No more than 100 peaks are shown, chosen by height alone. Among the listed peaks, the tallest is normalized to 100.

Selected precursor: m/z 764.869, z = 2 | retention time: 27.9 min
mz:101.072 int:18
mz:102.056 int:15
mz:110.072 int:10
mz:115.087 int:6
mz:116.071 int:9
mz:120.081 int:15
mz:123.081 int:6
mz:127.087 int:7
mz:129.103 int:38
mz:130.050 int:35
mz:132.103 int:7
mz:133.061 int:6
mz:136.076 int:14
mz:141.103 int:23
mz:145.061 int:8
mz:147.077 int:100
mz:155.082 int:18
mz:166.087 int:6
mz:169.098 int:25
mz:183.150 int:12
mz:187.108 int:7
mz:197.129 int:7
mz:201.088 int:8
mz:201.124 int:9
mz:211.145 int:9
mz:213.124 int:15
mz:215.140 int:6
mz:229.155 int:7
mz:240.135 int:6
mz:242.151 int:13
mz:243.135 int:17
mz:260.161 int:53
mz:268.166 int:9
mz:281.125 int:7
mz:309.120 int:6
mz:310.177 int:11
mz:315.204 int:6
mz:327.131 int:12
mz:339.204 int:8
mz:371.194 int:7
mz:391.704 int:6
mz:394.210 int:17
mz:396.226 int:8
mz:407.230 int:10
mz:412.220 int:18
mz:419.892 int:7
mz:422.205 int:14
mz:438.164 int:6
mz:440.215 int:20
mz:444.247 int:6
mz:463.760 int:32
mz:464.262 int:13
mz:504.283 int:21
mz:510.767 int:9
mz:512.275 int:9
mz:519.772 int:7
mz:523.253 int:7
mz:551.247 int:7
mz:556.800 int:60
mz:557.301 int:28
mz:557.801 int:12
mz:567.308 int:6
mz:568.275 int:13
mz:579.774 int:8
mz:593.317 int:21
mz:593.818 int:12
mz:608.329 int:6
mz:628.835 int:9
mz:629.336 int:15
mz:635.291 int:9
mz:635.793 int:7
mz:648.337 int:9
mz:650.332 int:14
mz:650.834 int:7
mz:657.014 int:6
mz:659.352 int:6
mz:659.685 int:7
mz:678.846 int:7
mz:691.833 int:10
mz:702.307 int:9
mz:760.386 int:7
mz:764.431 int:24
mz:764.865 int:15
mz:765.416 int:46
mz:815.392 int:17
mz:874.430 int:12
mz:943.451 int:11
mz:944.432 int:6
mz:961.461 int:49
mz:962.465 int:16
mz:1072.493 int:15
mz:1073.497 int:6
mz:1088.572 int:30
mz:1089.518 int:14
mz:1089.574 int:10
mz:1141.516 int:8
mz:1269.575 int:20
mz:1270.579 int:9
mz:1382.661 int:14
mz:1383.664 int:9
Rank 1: GDGPLQSNDKEQLQ 99%
PTMs: none
Calculated monoisotopic mass: 1527.7165 Da
Explained intensity: 45%
Backbone bonds with an ion: 10 of 13
Protein: Rabphilin-3A (Rph3a, P47708)
Residues: 13-26
Order not fixed by the main ion series: G1-D2, D9-E11
Interpreted peaks: y1 (147.077), y2 (260.161), y6 (760.386), y7 (874.430), y8 (961.461), y9 (1089.518), y11(2+) (650.332), y12(2+) (678.846), b4 (327.131), b5 (440.215), b6 (568.275), b11 (1141.516), b12 (1269.575), b12(2+) (635.291), b13 (1382.661), b13(2+) (691.833), y1-17 (130.050), y2-18 (242.151), y2-17 (243.135), y3-17 (371.194), y8-18 (943.451), y8-17 (944.432), y9-17 (1072.493), b4-18 (309.120), b5-18 (422.205), b6-17 (551.247), a2 (145.061), a5 (412.220), p(2+) (764.865), int(GPL) (268.166), int(PLQ) (339.204), int(GPLQ) (396.226), immonium Q (101.072), immonium E (102.056), b12(2+) M+1 (635.793), y11(2+) M+1 (650.834), y8 M+1 (962.465), y9-17 M+1 (1073.497), b12 M+1 (1270.579), b13 M+1 (1383.664)

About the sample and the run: The sample comes from Mus musculus. Experimental condition: material: brain; strain: C57BL/KS; genotype: Lepr db/+; health: lean control; time: age 15 weeks. Digestion protocol: none (no protease). Tandem mass spectra were obtained by HCD.